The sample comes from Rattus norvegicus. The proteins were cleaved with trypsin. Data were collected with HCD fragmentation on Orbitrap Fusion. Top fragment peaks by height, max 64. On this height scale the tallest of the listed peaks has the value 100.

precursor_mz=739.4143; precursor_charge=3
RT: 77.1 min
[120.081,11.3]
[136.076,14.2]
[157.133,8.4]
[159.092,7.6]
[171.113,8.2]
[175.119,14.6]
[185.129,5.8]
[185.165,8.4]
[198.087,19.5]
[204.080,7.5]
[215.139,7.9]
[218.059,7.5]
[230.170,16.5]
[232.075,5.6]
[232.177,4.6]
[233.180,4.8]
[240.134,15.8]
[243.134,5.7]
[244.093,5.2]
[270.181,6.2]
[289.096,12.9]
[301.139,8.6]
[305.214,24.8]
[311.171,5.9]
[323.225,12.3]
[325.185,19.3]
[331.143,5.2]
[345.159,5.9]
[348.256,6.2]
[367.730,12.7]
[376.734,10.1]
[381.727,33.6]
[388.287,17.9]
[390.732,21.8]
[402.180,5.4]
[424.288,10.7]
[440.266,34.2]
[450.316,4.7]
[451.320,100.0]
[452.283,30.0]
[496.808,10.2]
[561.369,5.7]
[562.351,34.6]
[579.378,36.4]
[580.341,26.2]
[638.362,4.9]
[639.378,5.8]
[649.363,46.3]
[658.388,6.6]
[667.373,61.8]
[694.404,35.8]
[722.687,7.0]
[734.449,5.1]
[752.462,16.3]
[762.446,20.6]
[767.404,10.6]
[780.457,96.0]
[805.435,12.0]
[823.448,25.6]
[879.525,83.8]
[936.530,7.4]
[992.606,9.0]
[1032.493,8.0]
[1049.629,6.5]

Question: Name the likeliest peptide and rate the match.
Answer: {"[TMTpro]-FQSIVIGC[Carbamidomethyl]ALEDQK[TMTpro]": "99%"}

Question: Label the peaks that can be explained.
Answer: 120.081 -> imm F; 157.133 -> internal AL-CO; 171.113 -> internal IG; 185.129 -> internal AL; 204.080 -> internal C[Carbamidomethyl]A-CO; 215.139 -> internal LE-CO; 218.059 -> internal GC[Carbamidomethyl]; 232.075 -> internal C[Carbamidomethyl]A; 243.134 -> internal LE; 244.093 -> internal DQ; 270.181 -> internal VIG; 289.096 -> internal GC[Carbamidomethyl]A; 305.214 -> tag ion; 331.143 -> internal IGC[Carbamidomethyl]; 345.159 -> internal C[Carbamidomethyl]AL; 402.180 -> internal IGC[Carbamidomethyl]A; 424.288 -> a1; 451.320 -> y1; 452.283 -> b1; 561.369 -> y2-H2O; 562.351 -> y2-NH3; 579.378 -> y2; 580.341 -> b2; 639.378 -> a3; 649.363 -> b3-H2O; 667.373 -> b3; 694.404 -> y3; 752.462 -> a4; 762.446 -> b4-H2O; 780.457 -> b4; 805.435 -> y4-H2O; 823.448 -> y4; 879.525 -> b5; 936.530 -> y5; 992.606 -> b6; 1049.629 -> b7

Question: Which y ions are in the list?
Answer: y1, y2, y3, y4 and y5.